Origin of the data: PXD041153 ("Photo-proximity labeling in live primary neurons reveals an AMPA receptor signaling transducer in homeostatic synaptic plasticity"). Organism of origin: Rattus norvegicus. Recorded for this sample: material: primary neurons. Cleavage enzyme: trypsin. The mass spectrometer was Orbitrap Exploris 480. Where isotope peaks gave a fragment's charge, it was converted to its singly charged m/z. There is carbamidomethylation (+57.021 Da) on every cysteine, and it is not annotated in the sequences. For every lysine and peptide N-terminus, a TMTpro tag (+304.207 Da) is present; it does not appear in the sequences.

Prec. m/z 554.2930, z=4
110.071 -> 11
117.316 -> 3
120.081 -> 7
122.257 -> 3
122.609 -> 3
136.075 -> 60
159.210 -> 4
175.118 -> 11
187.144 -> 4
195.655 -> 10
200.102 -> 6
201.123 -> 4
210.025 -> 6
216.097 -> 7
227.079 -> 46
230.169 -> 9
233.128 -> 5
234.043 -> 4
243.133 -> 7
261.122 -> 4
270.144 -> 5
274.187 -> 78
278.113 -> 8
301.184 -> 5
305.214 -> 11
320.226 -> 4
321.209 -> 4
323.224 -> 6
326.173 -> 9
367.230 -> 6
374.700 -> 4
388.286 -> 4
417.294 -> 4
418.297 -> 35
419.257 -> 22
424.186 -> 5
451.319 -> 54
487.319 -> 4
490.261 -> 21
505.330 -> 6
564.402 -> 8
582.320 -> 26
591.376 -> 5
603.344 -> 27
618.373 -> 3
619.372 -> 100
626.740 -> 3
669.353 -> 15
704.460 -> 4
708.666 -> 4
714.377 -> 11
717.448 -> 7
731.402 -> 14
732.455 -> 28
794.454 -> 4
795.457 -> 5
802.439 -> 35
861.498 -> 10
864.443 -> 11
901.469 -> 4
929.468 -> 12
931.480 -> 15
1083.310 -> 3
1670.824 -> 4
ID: NYSPYYNTIDDLK (prob. 99%)
Molecular formula: C89[13C]14H154N18[15N]4O31
Precursor mass error: -3.3 ppm
Intensity explained: 25%
Cleavages seen: 7 of 12
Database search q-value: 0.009
From protein: Keratin, type I cytoskeletal 9 (KRT9, P35527)
Location: 200-212
Organism: Homo sapiens
Precursor neutral mass: 2213.143 Da
Order not fixed by the main ion series: P4-Y5, Y6-I9
What each peak is:
imm Y	136.075
whole tag	305.214
b1	419.257
internal-PYY	424.186
y1	451.319
y2	564.402
b2	582.320
b3	669.353
y4	794.454
a5	901.469
b5	929.468